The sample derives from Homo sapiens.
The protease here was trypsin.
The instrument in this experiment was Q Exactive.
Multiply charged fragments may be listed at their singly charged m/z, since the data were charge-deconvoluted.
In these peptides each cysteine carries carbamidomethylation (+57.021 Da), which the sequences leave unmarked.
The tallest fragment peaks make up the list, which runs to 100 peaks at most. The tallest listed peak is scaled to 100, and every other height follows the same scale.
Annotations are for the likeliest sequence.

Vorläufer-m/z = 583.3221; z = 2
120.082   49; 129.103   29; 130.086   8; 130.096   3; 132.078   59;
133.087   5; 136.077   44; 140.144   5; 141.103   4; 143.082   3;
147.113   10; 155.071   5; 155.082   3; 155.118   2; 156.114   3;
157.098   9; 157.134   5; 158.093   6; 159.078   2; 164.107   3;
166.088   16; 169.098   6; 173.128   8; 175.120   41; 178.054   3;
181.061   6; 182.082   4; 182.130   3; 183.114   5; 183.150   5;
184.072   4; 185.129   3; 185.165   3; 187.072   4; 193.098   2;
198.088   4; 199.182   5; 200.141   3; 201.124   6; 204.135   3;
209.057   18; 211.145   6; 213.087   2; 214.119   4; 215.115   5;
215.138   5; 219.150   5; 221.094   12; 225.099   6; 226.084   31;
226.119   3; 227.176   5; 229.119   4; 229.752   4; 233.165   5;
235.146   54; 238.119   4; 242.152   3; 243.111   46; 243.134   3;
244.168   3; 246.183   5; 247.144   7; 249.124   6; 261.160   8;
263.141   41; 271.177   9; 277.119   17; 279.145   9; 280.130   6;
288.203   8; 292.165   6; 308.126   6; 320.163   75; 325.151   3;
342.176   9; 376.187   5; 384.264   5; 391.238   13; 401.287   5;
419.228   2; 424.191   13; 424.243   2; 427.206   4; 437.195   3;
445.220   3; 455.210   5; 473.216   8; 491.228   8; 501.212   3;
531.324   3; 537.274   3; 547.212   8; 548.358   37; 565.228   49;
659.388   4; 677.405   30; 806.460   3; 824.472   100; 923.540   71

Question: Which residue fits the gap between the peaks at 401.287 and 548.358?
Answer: The spacing comes out at 147.071. That corresponds to phenylalanine (F), residue mass 147.068.

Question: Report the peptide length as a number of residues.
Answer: Length: 9 residues.

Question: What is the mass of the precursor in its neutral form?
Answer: With 1.00728 as the proton mass, (m/z − 1.00728) × 2 = 1164.630 Da.

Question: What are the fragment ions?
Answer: imm(F) at 120.082, y(1)-NH3+ at 158.093, y(1)+ at 175.120, a(2)+ at 215.115, b(2)-H2O+ at 225.099, b(2)-NH3+ at 226.084, b(2)+ at 243.111, y(2)-NH3+ at 271.177, y(2)+ at 288.203, b(3)-NH3+ at 325.151, b(3)+ at 342.176, internal-VFE at 376.187, y(3)-NH3+ at 384.264, y(3)+ at 401.287, internal-FEF at 424.191, y(4)-NH3+ at 531.324, internal-FEFL at 537.274, y(4)+ at 548.358, y(5)-H2O+ at 659.388, y(5)+ at 677.405, y(6)-H2O+ at 806.460, y(6)+ at 824.472, y(7)+ at 923.540

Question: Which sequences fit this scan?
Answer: NQVFEFLIR - secure

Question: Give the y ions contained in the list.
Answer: y1, y2, y3, y4, y5, y6 and y7.

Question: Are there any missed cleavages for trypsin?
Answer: No.

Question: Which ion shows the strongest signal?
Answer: That's y(6)+ at m/z 824.472, in other words the last 6 residues (FEFLIR), charge 1+.

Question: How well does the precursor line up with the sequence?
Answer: The m/z should be 583.3218 in theory, so the error is +0.4 ppm.